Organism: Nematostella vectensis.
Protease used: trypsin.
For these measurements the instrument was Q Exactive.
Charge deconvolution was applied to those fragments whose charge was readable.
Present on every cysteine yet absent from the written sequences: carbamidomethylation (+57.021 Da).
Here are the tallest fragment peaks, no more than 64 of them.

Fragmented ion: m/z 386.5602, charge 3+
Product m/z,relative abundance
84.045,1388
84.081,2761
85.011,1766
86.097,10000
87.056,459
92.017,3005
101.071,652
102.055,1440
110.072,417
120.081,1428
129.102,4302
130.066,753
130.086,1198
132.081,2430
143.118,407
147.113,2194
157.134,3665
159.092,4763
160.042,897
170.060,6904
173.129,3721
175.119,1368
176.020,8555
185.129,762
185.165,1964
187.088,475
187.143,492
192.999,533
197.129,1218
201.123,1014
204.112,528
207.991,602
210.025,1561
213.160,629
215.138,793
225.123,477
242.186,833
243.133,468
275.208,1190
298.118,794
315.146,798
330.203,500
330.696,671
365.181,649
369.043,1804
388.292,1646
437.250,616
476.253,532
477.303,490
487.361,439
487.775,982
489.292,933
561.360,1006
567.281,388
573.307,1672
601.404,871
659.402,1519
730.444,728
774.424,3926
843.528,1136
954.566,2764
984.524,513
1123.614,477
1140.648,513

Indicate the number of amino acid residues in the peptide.
It contains 9 residues.

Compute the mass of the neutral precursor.
1156.659 Da, where the mass equals 3 times (m/z − 1.00728).

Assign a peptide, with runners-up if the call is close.
WQLENVLKK [confident, 99%]

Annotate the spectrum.
84.045 → imm(E-18)
84.081 → imm(K-17)
86.097 → imm(L/I)
87.056 → imm(N)
101.071 → imm(Q)
102.055 → imm(E)
129.102 → y1-18
130.086 → y1-17
147.113 → y1
159.092 → imm(W)
275.208 → y2
298.118 → b2-17
315.146 → b2
388.292 → y3
487.361 → y4
601.404 → y5
730.444 → y6
843.528 → y7
954.566 → y8-17

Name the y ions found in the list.
y1, y2, y3, y4, y5, y6 and y7.